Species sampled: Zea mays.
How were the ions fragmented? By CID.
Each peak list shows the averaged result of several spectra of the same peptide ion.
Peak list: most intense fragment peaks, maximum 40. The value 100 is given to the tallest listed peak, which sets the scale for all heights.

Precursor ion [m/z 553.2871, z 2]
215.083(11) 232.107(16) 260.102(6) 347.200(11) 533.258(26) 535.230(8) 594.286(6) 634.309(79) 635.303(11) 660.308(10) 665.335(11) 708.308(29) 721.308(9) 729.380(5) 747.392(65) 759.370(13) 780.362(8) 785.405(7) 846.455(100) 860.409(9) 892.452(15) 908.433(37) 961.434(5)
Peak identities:
347.200  y3 +TAR
533.258  y5 +AD
634.309  y6 +T
747.392  y7 +L
846.455  y8 +V
260.102  b2 +C[Carbamidomethyl]V
759.370  b7
860.409  b8 +T
729.380  y7-H2O
232.107  a2
635.303  y6+i
Sequence: C[Carbamidomethyl]VVLTADTAR - 99%
Modifications: carbamidomethylation on C1; Molecular formula: C45H80N14O16S; Order not fixed by the main ion series: C1-V2, A6-D7, A9-R10